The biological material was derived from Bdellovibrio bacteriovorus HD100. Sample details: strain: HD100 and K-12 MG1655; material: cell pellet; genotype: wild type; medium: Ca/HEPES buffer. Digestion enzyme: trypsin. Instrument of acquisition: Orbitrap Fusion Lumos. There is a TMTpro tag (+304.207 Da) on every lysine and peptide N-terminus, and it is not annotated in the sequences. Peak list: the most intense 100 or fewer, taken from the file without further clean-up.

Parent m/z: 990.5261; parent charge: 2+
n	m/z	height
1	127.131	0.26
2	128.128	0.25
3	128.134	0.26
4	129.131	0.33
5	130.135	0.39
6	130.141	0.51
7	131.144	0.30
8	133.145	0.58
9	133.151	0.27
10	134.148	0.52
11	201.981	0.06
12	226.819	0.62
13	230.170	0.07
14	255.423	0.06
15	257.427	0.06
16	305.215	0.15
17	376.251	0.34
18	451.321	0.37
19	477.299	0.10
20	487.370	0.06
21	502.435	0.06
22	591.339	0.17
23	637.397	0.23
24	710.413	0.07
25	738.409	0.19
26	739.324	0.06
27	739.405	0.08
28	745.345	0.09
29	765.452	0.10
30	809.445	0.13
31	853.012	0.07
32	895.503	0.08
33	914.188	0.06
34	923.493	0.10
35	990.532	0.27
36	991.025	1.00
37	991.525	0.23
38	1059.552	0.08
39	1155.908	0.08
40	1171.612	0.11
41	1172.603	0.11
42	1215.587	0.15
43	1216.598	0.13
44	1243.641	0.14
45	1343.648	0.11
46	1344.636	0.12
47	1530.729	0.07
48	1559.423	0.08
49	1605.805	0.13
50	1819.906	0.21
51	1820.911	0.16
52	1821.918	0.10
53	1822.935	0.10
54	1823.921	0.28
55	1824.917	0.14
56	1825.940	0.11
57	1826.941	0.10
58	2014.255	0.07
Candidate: ATNFAGGYEQWK
Certainty: 99%
Molecular formula: C79[13C]14H136N18[15N]4O25
Error: -1.1 ppm
Cleavages seen: 9 of 11
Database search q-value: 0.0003
Organism: Bdellovibrio bacteriovorus
Matched peaks: {"127.131": "tag reporter", "128.128": "tag reporter", "128.134": "tag reporter", "129.131": "tag reporter", "130.135": "tag reporter", "130.141": "tag reporter", "131.144": "tag reporter", "133.145": "tag reporter", "133.151": "tag reporter", "134.148": "tag reporter", "305.215": "intact tag", "376.251": "b1+", "451.321": "y1+", "477.299": "b2+", "591.339": "b3+", "637.397": "y2+", "710.413": "a4+", "738.409": "b4+", "765.452": "y3+", "809.445": "b5+", "923.493": "b7+", "1171.612": "y7+", "1215.587": "b9+", "1216.598": "b9+ M+1", "1343.648": "b10+"}